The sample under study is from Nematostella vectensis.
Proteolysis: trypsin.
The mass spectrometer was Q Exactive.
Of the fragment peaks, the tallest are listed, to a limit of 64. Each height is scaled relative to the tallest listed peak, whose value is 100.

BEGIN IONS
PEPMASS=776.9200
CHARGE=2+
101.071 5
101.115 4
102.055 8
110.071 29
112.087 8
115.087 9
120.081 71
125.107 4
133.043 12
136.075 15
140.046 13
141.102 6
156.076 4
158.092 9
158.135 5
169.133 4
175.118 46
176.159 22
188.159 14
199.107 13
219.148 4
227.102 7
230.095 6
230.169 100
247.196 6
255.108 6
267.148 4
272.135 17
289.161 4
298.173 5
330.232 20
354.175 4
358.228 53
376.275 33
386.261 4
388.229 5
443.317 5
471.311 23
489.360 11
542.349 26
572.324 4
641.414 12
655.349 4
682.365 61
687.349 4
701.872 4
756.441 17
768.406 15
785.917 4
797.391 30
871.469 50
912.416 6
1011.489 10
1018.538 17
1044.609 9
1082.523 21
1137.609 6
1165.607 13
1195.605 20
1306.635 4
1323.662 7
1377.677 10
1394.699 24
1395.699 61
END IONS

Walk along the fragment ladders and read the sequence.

In neutral form, the 2+ precursor at m/z 776.9200 has a mass of 1551.825 Da.

The y ladder begins at 19.018 (water plus a proton) and is read from the C-terminus:
y1 175.118: +156.100 = R
y2 289.161: +114.043 = N
y3 388.229: +99.068 = V
y5 682.365: +294.136 = maybe F + F
y6 797.391: +115.026 = D
y7 912.416: +115.025 = D
y8 1011.489: +99.073 = V
y9 1082.523: +71.034 = A
y10 1195.605: +113.082 = L/I
Mass difference, last y ion to MH+: 357.23 = Q with the terminal +229.16

b series read N-terminus first; origin at a proton (1.007):
b1 358.228: +357.221 = Q with the terminal +229.16
b2 471.311: +113.083 = L/I
b3 542.349: +71.038 = A
b4 641.414: +99.065 = V
b5 756.441: +115.027 = D
b6 871.469: +115.028 = D
b7 1018.538: +147.069 = F
b8 1165.607: +147.069 = F
What remains between the final b ion and the whole peptide (MH+, less water)? 369.22 = a gap that this step does not resolve

The match is the peptide (tmt)-QLAVDDFFVNR. Its calculated mass is 1551.825 Da. The ladders do not distinguish L from I.

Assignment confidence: 99%
What each peak is: 101.071 is immonium Q; 112.087 is immonium R-NH3; 120.081 is immonium F; 158.092 is y1-NH3; 175.118 is y1; 230.169 is intact tag; 272.135 is y2-NH3; 289.161 is y2; 330.232 is a1; 358.228 is b1; 388.229 is y3; 443.317 is a2; 471.311 is b2; 542.349 is b3; 641.414 is b4; 682.365 is y5; 756.441 is b5; 768.406 is precursor-NH3^2; 797.391 is y6; 871.469 is b6; 912.416 is y7; 1011.489 is y8; 1018.538 is b7; 1082.523 is y9; 1137.609 is a8; 1165.607 is b8; 1195.605 is y10